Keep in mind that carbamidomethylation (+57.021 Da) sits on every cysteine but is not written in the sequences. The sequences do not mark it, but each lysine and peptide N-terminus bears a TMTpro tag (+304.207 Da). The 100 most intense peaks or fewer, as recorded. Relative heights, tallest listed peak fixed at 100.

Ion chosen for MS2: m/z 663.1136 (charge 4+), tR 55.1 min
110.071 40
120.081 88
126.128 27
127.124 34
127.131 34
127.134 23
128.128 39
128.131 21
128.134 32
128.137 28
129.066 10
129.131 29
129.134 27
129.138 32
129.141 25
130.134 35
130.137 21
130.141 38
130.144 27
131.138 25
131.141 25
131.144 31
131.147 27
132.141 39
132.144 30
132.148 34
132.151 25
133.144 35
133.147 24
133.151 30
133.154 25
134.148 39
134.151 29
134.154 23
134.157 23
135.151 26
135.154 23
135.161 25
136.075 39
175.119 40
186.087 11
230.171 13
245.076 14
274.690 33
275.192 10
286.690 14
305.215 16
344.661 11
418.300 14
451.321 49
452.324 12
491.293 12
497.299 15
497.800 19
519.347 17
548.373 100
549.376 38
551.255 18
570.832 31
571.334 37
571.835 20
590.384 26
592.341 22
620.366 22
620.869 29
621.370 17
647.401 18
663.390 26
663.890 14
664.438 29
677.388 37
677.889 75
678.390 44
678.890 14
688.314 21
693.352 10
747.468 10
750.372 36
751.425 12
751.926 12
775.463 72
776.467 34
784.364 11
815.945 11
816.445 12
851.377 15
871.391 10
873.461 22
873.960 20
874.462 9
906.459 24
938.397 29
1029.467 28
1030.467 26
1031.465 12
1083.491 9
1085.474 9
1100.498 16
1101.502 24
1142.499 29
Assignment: RPHNAIFVNFEDEEVPK (99%)
Mods: only the fixed ones; Calculated mass: 2648.4208 Da; Bonds covered: 6 of 16; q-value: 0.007; From protein: General transcription factor 3C polypeptide 5 (GTF3C5, Q9Y5Q8); Taxon: Homo sapiens; Observed mass: 2648.425 Da; Residues the ladder does not order: R1-I6, F10-V15
Identified fragments: 451.321 (y1), 548.373 (y2), 274.690 (y2++), 497.299 (b6++), 570.832 (b7++), 620.366 (b8++), 677.388 (b9++), 110.071 (imm. H), 120.081 (imm. F), 305.215 (tag ion), 126.128 (reporter ion), 127.124 (reporter ion), 127.131 (reporter ion), 127.134 (reporter ion), 128.128 (reporter ion), 128.131 (reporter ion), 128.134 (reporter ion), 128.137 (reporter ion), 129.131 (reporter ion), 129.134 (reporter ion), 129.138 (reporter ion), 129.141 (reporter ion), 130.134 (reporter ion), 130.137 (reporter ion), 130.141 (reporter ion), 130.144 (reporter ion), 131.138 (reporter ion), 131.141 (reporter ion), 131.144 (reporter ion), 131.147 (reporter ion), 132.141 (reporter ion), 132.144 (reporter ion), 132.148 (reporter ion), 132.151 (reporter ion), 133.144 (reporter ion), 133.147 (reporter ion), 133.151 (reporter ion), 133.154 (reporter ion), 134.148 (reporter ion), 134.151 (reporter ion), 134.154 (reporter ion), 134.157 (reporter ion), 135.151 (reporter ion), 135.154 (reporter ion), 135.161 (reporter ion), 275.192 (y2++ 13C), 452.324 (y1 13C), 549.376 (y2 13C), 571.334 (b7++ 13C), 571.835 (b7++ 13C2), 620.869 (b8++ 13C), 621.370 (b8++ 13C2)

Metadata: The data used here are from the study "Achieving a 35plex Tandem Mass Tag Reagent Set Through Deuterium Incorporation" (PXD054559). Sample origin: Homo sapiens. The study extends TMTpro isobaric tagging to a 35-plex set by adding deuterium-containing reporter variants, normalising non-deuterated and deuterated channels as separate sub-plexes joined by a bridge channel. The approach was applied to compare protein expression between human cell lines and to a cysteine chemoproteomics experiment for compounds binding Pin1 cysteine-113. Recorded for this sample: material: cells. Digestion of the proteins employed trypsin. Spectra were acquired by HCD fragmentation.